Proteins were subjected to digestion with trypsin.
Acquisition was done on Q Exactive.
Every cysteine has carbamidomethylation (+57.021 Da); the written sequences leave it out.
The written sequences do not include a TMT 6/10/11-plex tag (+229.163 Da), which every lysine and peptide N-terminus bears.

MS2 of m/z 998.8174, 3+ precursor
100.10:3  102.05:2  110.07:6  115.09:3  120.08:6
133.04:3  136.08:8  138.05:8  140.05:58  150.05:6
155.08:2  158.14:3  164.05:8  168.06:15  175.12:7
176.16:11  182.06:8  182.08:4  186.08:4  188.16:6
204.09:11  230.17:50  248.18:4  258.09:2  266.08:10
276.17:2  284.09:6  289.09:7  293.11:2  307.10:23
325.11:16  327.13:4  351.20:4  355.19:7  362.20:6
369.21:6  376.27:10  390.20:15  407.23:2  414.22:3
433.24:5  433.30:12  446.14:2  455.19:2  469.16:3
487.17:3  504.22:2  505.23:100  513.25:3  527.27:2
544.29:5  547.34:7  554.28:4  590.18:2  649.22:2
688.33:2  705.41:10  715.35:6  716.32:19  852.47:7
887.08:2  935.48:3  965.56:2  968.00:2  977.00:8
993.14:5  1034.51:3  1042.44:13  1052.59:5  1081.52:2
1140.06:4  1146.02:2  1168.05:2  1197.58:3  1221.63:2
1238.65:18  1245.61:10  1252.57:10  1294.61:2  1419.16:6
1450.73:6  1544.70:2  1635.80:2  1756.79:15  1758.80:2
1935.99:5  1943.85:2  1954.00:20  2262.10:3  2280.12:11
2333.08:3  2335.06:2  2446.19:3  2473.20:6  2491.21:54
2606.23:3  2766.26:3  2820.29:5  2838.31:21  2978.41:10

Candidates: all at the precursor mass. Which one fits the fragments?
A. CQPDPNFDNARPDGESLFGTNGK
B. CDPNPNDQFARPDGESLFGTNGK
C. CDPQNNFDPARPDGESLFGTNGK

B
Matching b and y ions: 12 for A, 19 for B and 14 for C.

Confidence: 0.99
Peak labels: 505.23: b2 | 230.17: cleaved tag | 716.32: b4 | 1238.65: y10 | 390.20: b1 | 1756.79: b13 | 1042.44: b7 | 433.30: y2 | 376.27: y1 | 1245.61: y21++ | 705.41: y5 | 977.00: y16++ | 852.47: y6 | 547.34: y3 | 120.08: immonium F | 362.20: a1 | 2473.20: y21-NH3 | 1450.73: y12 | 1052.59: y8 | 993.14: parent-NH3+++ | 1140.06: y19++ | 327.13: internal DPN | 133.04: immonium C(cam) | 2262.10: y19-NH3 | 1034.51: y17++ | 688.33: a4 | 968.00: y16-H2O++ | 1544.70: b11 | 1221.63: y10-NH3 | 102.05: immonium E | 965.56: y7 | 455.19: internal PNDQ | 1294.61: y22-NH3++